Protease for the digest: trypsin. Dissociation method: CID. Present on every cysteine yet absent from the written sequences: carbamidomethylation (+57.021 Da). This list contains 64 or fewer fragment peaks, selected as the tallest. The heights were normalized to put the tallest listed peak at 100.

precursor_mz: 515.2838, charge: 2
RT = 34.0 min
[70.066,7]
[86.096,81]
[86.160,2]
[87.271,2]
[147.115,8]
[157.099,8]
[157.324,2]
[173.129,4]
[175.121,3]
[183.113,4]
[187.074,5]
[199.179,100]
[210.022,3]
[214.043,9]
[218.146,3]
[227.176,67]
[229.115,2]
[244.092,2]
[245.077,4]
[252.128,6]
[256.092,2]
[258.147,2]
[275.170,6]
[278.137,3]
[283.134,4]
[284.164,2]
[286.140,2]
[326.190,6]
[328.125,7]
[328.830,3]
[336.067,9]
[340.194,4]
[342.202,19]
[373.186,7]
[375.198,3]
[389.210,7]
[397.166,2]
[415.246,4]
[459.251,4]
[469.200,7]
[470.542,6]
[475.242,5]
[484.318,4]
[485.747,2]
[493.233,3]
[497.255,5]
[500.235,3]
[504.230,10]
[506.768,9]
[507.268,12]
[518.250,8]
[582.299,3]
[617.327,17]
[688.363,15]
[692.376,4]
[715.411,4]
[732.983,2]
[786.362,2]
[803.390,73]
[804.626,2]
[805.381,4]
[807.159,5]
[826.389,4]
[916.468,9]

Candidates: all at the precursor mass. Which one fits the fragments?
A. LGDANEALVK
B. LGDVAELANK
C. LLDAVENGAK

C, that is, LLDAVENGAK.

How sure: 99%
Fragment ions:
immonium L/I 86.10
y1+ 147.12
a2+ 199.18
y2+ 218.15
b2+ 227.18
EN internal 244.09
y3-NH3+ 258.15
y3+ 275.17
DAV internal 286.14
b3+ 342.20
y4+ 389.21
precursor-NH3++ 506.77
y5+ 518.25
y6+ 617.33
y7+ 688.36
y8-NH3+ 786.36
y8+ 803.39
y9+ 916.47